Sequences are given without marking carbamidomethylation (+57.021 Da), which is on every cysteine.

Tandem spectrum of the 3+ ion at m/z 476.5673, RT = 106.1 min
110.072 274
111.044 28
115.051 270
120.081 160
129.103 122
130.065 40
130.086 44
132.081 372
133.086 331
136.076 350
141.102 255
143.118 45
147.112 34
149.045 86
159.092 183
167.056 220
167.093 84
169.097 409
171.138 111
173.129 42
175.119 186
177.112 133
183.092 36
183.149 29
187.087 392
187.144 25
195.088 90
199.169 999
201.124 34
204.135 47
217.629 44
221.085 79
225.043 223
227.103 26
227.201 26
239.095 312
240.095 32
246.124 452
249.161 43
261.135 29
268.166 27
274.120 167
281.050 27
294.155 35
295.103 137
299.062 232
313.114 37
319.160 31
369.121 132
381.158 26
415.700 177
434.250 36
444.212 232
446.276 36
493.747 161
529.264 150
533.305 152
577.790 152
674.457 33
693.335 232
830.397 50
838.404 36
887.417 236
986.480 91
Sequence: SWPAVGHCSSALR (99%)
Precursor error: +1.8 ppm | Stretches of unproven order: S1-W2, S10-L12
Fragment assignments:
mz,ion
110.072,imm H
159.092,imm W
175.119,y1
246.124,a2
268.166,internal PAV
274.120,b2
294.155,internal VGH
415.700,y7²⁺
444.212,y8²⁺
446.276,y4
493.747,y9²⁺
529.264,y10²⁺
533.305,y5
577.790,y11²⁺
693.335,y6
830.397,y7
887.417,y8
986.480,y9

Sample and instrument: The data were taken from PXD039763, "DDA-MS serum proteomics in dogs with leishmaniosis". The origin of the sample is Canis lupus familiaris. Pooled serum digested with trypsin, optionally ProteoMiner-enriched or SCX-fractionated (100, 200, 400 mM NH4HCO3); iRT peptides added; nanoLC 120 min gradient, Q Exactive Plus DDA Top10. Sample conditions: material: serum; extract: SCX elution 100 mM NH4HCO3. Cleaved with trypsin.